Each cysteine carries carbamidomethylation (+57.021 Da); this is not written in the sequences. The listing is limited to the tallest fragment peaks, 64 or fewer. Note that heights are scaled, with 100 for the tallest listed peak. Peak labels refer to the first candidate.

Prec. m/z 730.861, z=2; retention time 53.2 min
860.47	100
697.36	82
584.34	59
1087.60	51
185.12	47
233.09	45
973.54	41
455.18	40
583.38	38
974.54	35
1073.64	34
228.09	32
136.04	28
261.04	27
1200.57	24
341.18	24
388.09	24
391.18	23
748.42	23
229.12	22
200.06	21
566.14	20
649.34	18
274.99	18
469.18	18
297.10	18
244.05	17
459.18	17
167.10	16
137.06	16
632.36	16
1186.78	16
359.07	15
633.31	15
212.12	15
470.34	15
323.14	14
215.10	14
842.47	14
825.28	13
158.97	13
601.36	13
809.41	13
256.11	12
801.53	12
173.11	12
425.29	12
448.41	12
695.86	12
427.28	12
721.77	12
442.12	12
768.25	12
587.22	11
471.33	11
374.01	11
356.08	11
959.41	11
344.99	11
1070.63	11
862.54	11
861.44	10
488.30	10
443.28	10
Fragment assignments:
212.12 y_2 +GK[+8.0142]
341.18 y_3 +E
455.18 y_4 +N
584.34 y_5 +E
697.36 y_6 +I
860.47 y_7 +Y
973.54 y_8 +L
1087.60 y_9 +N
1200.57 y_10 +L
261.04 b_2 +EM
488.30 b_4 +LN
601.36 b_5 +L
323.14 y_3-H2O
356.08 b_3-H2O
583.38 b_5-H2O
233.09 a_2
721.77 p-H2O²⁺
136.04 imm(Y)
861.44 y_7 M+1
Peptide candidates: {"EMLNLYIENEGK[+8.0142]": "confident, 99%"}
Elemental formula: C57[13C]6H101N13[15N]2O22S; Monoisotopic mass: 1459.7108 Da; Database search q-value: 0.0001

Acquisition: This sample is of Homo sapiens origin. Conditions of this sample: strain: HEK293 Flp-In T-REx; material: whole cell lysate; medium: SILAC DMEM high glucose with 10% dialyzed FBS; time: 72 h after siRNA transfection; silac mix: TRABD siRNA versus non-targeting siRNA. Protease: trypsin. The measurements used Orbitrap Ascend as the mass spectrometer and HCD for fragmentation. The fragment scans are low resolution (about ±0.5 m/z).